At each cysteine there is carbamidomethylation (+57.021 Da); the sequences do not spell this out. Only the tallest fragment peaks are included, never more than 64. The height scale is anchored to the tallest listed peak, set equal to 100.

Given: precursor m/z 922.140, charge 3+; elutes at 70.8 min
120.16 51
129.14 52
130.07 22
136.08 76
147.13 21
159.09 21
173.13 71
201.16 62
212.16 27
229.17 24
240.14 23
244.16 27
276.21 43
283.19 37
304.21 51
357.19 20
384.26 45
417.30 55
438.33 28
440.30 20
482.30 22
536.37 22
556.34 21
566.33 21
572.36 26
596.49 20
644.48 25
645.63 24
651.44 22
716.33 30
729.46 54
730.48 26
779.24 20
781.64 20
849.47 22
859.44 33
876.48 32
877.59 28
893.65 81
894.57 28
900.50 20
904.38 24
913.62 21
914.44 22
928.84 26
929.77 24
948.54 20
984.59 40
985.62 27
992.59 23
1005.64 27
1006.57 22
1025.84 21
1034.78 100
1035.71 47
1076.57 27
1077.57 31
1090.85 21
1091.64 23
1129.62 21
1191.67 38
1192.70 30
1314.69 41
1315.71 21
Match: TVYGYLPNAPGVDLIDAEFPLEKDK (prob. 99%)
Modifications: none
Calculated monoisotopic mass: 2763.4007 Da
Intensity explained: 41%
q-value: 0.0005
Protein match: VWFA domain-containing protein (A0A913XX11)
Position in protein: 532-556
Species: Exaiptasia diaphana
Precursor neutral mass: 2763.398 Da
Residues whose order the peaks leave open: T1-V2, Y3-L6, P7-N8, P10-I15, D16-A17, P20-D24
Explained peaks: imm. F = 120.16; y1-H2O = 129.14; imm. Y = 136.08; y1 = 147.13; a2 = 173.13; b2 = 201.16; y2-H2O = 244.16; a5 = 556.34; b5-H2O = 566.33; y6 = 729.46; y6 iso1 = 730.48; y7 = 876.48; y16++ = 893.65; y17++ = 928.84; y8 = 1005.64; y19++ = 1034.78; y9 or b10 = 1076.57; y10 = 1191.67; y10 iso1 = 1192.70

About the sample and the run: The origin of the sample is Exaiptasia diaphana. The sample: material: host tissue fraction (symbionts removed). Proteins were cut into peptides with trypsin. The mass spectrometer used was Orbitrap Fusion Lumos, with HCD as the fragmentation method. The fragment scans are low resolution (about ±0.5 m/z).